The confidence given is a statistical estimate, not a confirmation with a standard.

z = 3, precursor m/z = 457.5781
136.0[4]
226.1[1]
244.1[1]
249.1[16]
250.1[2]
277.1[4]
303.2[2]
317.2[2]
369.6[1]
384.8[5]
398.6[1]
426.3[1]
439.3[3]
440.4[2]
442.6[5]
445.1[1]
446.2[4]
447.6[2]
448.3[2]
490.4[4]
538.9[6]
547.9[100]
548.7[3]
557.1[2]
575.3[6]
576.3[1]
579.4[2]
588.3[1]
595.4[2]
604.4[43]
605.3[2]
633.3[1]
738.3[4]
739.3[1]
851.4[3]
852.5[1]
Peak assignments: y9^2 = 547.9; y10^2 = 604.4; a2 = 249.1; y9-H2O^2 = 538.9; y5 = 575.3; b2 = 277.1; y8^2 = 490.4; y4 = 446.2; y6 = 738.3; y7 = 851.4; y10-H2O^2 = 595.4; y5 13C = 576.3; b5 = 633.3; y7 13C = 852.5; y6 13C = 739.3
Peptide call: YLDKLYEEGIK (confidence 0.99)
Modifications: none
Chemical formula: C64H99N13O20
Matched intensity: 82%
Stretches of unproven order: E8-K11

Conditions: The proteins were cleaved with trypsin. Fragmentation was carried out by CID, with LTQ Orbitrap Velos as the instrument. Low-resolution MS/MS; allow 0.5 m/z on fragment masses.